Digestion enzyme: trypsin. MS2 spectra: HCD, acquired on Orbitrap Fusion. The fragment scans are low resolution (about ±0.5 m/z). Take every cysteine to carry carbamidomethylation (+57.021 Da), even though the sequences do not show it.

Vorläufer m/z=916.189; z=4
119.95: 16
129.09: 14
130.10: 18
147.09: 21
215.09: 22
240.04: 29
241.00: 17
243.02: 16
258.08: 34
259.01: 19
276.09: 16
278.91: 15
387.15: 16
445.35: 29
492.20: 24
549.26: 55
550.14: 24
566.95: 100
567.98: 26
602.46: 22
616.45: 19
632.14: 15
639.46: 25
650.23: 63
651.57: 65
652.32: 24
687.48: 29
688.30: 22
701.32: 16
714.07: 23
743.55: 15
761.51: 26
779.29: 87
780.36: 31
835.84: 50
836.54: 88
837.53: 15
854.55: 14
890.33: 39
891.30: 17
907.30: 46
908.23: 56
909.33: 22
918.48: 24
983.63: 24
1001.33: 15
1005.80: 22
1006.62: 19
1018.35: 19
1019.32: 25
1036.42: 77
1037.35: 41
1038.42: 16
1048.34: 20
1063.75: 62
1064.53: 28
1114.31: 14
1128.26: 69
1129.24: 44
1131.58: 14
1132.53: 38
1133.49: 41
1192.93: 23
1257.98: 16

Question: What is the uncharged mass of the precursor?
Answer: Neutral mass = 4 × (m/z − 1.00728) = 3660.727 Da.

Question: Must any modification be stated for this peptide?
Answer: Negative.

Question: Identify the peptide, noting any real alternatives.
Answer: VFGDRELTVDVAVIRPENDEEEIEQETGSEEK - very strong

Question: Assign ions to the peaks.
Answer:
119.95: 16 immonium F
129.09: 14 y1-H2O
130.10: 18 y1-NH3
147.09: 21 y1
215.09: 22 ?
240.04: 29 ?
241.00: 17 ?
243.02: 16 ?
258.08: 34 y2-H2O
259.01: 19 ?
276.09: 16 y2
278.91: 15 ?
387.15: 16 y3-H2O
445.35: 29 ?
492.20: 24 y4
549.26: 55 y5
550.14: 24 y5 M+1
566.95: 100 b10^2+
567.98: 26 ?
602.46: 22 ?
616.45: 19 b11^2+
632.14: 15 ?
639.46: 25 ?
650.23: 63 y6
651.57: 65 ?
652.32: 24 b12^2+
687.48: 29 ?
688.30: 22 ?
701.32: 16 b13^2+
714.07: 23 ?
743.55: 15 ?
761.51: 26 ?
779.29: 87 y7
780.36: 31 y7 M+1
835.84: 50 b15^2+
836.54: 88 ?
837.53: 15 ?
854.55: 14 ?
890.33: 39 y8-NH3
891.30: 17 y8-NH3 M+1
907.30: 46 y8
908.23: 56 ?
909.33: 22 ?
918.48: 24 b8
983.63: 24 ?
1001.33: 15 ?
1005.80: 22 ?
1006.62: 19 ?
1018.35: 19 y9-H2O
1019.32: 25 ?
1036.42: 77 y9
1037.35: 41 y9 M+1
1038.42: 16 ?
1048.34: 20 ?
1063.75: 62 b19^2+
1064.53: 28 ?
1114.31: 14 ?
1128.26: 69 b20^2+
1129.24: 44 ?
1131.58: 14 ?
1132.53: 38 b10
1133.49: 41 ?
1192.93: 23 b21^2+
1257.98: 16 ?

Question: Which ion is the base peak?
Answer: m/z 566.95, ion b10^2+, the first 10 residues (VFGDRELTVD), charge 2+.

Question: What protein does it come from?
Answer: Single-stranded nucleic acid-binding protein (SBP1, P10080), residues 261 to 292.

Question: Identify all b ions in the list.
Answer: b8, b10, b11, b12, b13, b15, b19, b20 and b21.